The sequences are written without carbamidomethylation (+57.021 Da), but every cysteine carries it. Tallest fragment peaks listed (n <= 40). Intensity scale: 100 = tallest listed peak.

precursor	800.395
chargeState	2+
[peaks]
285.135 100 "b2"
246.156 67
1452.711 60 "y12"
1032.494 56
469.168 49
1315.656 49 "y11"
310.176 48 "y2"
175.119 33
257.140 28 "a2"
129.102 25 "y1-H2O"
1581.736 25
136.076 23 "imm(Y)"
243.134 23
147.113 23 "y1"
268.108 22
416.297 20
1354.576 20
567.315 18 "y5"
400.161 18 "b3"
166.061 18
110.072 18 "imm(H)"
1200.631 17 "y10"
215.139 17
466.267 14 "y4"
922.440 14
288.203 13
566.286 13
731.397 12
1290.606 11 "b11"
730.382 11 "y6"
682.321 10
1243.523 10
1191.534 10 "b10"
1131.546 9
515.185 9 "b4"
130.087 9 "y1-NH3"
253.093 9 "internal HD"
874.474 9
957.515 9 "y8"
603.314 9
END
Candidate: FHDDKNLYTGVYK
ID confidence: very high, 99%
Alternatives: none in contention
Elemental formula: C74H106N18O22
Share of listed intensity explained: 53%
Protein: P25-alpha (Tb04.2H8.1370, D6XFL0)
Residues whose order the peaks leave open: N6-L7

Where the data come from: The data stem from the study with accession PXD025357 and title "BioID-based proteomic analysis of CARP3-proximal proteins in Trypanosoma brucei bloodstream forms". Species: Trypanosoma brucei. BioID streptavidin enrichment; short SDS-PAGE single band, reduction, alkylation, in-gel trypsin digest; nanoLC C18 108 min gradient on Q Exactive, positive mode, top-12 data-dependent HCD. Experimental condition: material: cells; time: bloodstream form. Enzyme used for proteolysis: trypsin. Mass spectrometer used: Q Exactive. Fragments with a clear isotope pattern were recalculated as singly charged ions.